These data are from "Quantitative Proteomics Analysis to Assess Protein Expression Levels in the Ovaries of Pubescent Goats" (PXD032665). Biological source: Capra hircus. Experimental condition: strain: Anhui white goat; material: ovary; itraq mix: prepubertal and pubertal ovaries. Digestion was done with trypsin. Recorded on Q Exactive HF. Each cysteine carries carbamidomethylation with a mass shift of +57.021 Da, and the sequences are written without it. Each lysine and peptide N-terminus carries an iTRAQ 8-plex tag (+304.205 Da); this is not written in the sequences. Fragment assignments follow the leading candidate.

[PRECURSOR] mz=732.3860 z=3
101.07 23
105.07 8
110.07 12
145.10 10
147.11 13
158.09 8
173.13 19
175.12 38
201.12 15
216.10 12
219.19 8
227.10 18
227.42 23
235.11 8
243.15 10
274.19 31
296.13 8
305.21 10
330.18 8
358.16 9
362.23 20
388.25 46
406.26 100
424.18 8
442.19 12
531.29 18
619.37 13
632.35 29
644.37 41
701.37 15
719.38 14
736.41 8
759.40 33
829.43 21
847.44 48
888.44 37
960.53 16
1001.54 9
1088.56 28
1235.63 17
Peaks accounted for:
175.12 → y1
274.19 → y2
531.29 → y4
644.37 → y5
759.40 → y6
888.44 → y7
1001.54 → y8
1088.56 → y9
1235.63 → y10
406.26 → b1
632.35 → b3
719.38 → b4
847.44 → b5
960.53 → b6
158.09 → y1-NH3
701.37 → b4-H2O
829.43 → b5-H2O
173.13 → internal-SI-CO
201.12 → internal-SI
216.10 → internal-SQ
227.10 → internal-PE
235.11 → internal-FS
358.16 → internal-IED
442.19 → internal-PESQ
101.07 → immonium Q
305.21 → cleaved tag
Suggested sequence: TPESQLFSIEDIQEVR
How sure: secure, 99%
Modified residues: only the fixed ones
Elemental formula: C89[13C]7H155N24[15N]O33
Mass error: -2.8 ppm
Explained intensity: 76%
Cleavages seen: 13 of 15
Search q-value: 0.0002
Neutral mass: 2194.136 Da